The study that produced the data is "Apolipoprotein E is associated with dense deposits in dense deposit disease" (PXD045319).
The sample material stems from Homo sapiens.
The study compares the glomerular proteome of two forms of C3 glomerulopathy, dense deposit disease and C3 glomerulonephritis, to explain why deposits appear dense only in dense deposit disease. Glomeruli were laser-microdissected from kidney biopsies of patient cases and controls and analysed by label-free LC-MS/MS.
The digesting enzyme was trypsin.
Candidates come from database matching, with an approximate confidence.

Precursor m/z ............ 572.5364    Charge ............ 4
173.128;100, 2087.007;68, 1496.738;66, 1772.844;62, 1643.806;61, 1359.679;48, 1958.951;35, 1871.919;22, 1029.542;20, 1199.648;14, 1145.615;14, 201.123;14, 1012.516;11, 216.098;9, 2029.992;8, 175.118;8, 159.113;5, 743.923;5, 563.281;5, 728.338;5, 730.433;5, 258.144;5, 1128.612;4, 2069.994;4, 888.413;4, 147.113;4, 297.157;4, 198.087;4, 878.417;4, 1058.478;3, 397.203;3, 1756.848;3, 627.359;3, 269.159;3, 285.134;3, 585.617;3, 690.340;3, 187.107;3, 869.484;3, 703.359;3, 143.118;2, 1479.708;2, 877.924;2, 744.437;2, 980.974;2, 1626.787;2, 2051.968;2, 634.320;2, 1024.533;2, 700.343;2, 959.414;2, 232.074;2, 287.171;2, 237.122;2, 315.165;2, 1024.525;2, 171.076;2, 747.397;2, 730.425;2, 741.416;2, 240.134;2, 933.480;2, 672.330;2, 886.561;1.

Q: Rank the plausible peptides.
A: SIGASVEFHC(cam)AVPSDRGTQLR
Conf.: 99%

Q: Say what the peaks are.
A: 159.113 (internal-SV-CO), 173.128 (a2), 175.118 (y1), 187.107 (internal-SV), 198.087 (internal-GAS-H2O), 201.123 (b2), 216.098 (internal-GAS), 232.074 (internal-C(cam)A), 240.134 (b3-H2O), 258.144 (b3), 285.134 (internal-FH), 315.165 (internal-GASV), 730.433 (y6), 877.924 (y15-H2O²⁺), 878.417 (y15-NH3²⁺), 1012.516 (y9-NH3), 1029.542 (y9), 1128.612 (y10), 1199.648 (y11), 1359.679 (y12), 1479.708 (y13-NH3), 1496.738 (y13), 1626.787 (y14-NH3), 1643.806 (y14), 1772.844 (y15), 1871.919 (y16), 1958.951 (y17), 2029.992 (y18), 2069.994 (y19-NH3), 2087.007 (y19)

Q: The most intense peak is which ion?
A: The m/z 173.128 peak is a2, meaning the first 2 residues (SI), charge 1+, minus CO.

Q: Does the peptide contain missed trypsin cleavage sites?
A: Missed sites: 1, after R16.